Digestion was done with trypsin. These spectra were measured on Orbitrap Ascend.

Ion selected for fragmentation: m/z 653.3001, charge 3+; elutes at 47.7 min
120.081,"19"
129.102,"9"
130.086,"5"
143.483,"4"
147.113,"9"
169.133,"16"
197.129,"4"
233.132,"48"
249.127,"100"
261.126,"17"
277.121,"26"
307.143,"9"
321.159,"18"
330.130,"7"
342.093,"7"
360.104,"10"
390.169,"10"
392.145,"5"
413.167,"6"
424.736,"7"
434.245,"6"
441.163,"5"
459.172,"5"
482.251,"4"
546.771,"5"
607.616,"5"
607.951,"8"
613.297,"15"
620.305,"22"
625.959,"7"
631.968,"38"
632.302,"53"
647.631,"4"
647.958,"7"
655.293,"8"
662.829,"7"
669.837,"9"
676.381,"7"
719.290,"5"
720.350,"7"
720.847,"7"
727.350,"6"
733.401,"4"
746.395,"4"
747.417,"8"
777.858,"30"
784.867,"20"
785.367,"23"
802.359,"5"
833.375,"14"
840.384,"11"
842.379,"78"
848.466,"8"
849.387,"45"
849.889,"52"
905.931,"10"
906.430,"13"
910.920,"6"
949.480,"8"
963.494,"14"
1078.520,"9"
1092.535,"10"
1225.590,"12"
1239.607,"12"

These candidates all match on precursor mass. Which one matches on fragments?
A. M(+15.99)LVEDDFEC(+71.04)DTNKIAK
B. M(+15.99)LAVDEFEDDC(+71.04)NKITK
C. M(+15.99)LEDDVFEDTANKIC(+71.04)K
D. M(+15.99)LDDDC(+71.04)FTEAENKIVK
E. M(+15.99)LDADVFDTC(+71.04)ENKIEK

Which one? C, M(+15.99)LEDDVFEDTANKIC(+71.04)K.

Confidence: 90%
Peak labels:
120.081 → Imm-F
129.102 → y1-H2O
130.086 → y1-NH3
147.113 → y1
197.129 → b2-CH4SO
233.132 → a2
261.126 → b2
321.159 → y2
330.130 → int(DDV)
342.093 → int(EDD-H2O)
360.104 → int(EDD)
390.169 → b3
392.145 → int(FED)
424.736 → y7++
434.245 → y3
459.172 → int(EDDV)
482.251 → y8++
546.771 → y9++
620.305 → y10++
631.968 → parent-CH4SO+++
632.302 → parent-CH4SO+++ isotope
647.631 → parent-NH3+++
655.293 → b6-CH4SO
669.837 → y11++
676.381 → y5
719.290 → b6
727.350 → y12++
747.417 → y6
784.867 → y13++
785.367 → y13++ isotope
802.359 → b7-CH4SO
840.384 → y14-H2O++
848.466 → y7
849.387 → y14++
849.889 → y14++ isotope
905.931 → y15++
906.430 → y15++ isotope
963.494 → y8
1092.535 → y9
1239.607 → y10